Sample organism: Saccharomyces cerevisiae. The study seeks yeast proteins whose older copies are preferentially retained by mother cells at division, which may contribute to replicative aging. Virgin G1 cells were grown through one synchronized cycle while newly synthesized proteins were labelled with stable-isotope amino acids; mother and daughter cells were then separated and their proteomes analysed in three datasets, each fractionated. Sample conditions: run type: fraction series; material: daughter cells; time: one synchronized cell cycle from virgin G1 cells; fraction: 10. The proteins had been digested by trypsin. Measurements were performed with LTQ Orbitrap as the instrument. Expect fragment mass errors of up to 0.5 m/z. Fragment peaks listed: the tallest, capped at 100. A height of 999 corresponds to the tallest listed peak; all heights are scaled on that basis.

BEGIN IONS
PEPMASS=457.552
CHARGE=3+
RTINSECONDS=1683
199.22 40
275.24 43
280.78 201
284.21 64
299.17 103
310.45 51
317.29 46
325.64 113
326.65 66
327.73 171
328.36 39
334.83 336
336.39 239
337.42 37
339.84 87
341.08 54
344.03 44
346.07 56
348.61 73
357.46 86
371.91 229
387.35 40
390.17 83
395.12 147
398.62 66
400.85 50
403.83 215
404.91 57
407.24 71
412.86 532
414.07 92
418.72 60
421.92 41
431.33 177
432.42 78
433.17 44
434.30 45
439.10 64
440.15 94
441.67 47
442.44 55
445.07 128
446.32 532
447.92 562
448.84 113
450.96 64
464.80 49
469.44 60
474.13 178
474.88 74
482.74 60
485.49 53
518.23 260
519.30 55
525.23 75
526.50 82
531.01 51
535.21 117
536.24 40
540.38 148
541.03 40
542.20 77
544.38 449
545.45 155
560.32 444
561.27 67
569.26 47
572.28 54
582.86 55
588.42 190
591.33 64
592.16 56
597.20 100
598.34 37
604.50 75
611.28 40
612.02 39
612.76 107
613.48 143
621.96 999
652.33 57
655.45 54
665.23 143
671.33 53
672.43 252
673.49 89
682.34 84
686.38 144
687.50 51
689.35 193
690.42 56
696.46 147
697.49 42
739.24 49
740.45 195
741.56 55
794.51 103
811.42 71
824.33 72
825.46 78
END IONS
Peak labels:
y4²⁺: 280.78
y2: 284.21
b3-NH3: 390.17
b3: 407.24
b4-NH3: 518.23
b4-NH3+i: 519.30
b4: 535.21
b4+i: 536.24
y8²⁺: 540.38
b8²⁺: 544.38
y4: 560.32
y4+i: 561.27
b9²⁺ or y9-H2O²⁺: 612.76
y9²⁺: 621.96
b5: 682.34
y5: 689.35
y5+i: 690.42
b6: 811.42
Assignment: KYDQFEFEHK
Estimated probability: 0.99
Share of listed intensity explained: 29%
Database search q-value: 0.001
Measured neutral mass: 1369.634 Da
Stretches of unproven order: F7-E8, H9-K10